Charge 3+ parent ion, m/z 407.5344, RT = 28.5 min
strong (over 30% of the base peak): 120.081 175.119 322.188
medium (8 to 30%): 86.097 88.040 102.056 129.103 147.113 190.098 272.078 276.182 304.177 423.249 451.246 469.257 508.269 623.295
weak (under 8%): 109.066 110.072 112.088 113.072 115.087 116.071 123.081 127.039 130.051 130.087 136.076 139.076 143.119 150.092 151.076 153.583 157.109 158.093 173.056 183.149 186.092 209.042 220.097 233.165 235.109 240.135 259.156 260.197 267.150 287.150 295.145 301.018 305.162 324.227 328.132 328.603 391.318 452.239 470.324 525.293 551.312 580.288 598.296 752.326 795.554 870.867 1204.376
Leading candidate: RFFGDEFFR
Probability correct: 0.99
PTMs: none; Theoretical neutral mass: 1219.5774 Da; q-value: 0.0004; Protein match: Putative periplasmic serine endoprotease DegP-like (NITMOv2_3472, A0A0K2GG75); Measured neutral mass: 1219.581 Da; Order not fixed by the main ion series: R1-F2
Peak labels: imm D = 88.040, imm E = 102.056, imm R-NH3 = 112.088, imm F = 120.081, y1-H2O = 157.109, y1-NH3 = 158.093, internal GD = 173.056, y1 = 175.119, internal FF-CO = 267.150, a2 = 276.182, b2-NH3 = 287.150, internal FF = 295.145, b2 = 304.177, y2-NH3 = 305.162, y2 = 322.188, a3 = 423.249, b3 = 451.246, y3 = 469.257, b4 = 508.269, y4-H2O = 580.288, y4 = 598.296, b5 = 623.295

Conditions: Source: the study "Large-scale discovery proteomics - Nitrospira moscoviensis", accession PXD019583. The sample material stems from Nitrospira moscoviensis. The sample: strain: M-1; genome: NZ_CP011801.1; material: cells; medium: NOB mineral salts medium with nitrite; setting: membrane bioreactor, steady state; extract: membrane protein fraction (DDM solubilised). Peptides were generated by digestion with trypsin. The mass spectrometer used for acquisition was Q Exactive.